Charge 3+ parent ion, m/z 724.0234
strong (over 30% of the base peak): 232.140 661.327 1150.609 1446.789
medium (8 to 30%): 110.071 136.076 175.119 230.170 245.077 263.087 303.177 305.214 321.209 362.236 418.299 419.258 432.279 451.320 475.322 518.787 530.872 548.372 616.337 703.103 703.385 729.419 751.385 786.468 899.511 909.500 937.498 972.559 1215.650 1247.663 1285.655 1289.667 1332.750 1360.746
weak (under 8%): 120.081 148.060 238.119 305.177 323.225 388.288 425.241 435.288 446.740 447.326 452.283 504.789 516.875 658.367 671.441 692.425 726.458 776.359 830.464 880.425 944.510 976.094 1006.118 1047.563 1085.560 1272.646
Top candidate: [+304.2071]-FHNPHVNPLPTGYEDE [high, 99%]
Mods: a TMTpro tag on the N-terminus; Molecular formula: C92[13C]7H141N23[15N]2O30; Calculated monoisotopic mass: 2169.0452 Da; Mass error: +1.5 ppm; Bonds covered: 9 of 15; Protein match: Cytochrome c oxidase subunit 6A1, mitochondrial (Cox6a1, P43024); Location: 96-111; Measured neutral mass: 2169.048 Da
Peak labels: 148.060 = y1, 263.087 = y2, 452.283 = b1, 703.385 = b3, 937.498 = b5, 518.787 = b6 2+, 1150.609 = b7, 1247.663 = b8, 1360.746 = b9, 245.077 = y2-H2O, 909.500 = a5, 1332.750 = a9, 658.367 = internal PHVNPL, 110.071 = H immonium, 120.081 = F immonium, 136.076 = Y immonium, 305.214 = intact tag

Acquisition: Source organism: Mus musculus. Conditions of this sample: strain: C57BL/6J; genotype: wild type; mixed in run: ages 6, 15, 24 and 30 months. The protein sample was treated with trypsin for digestion. MS used: Orbitrap Fusion Lumos.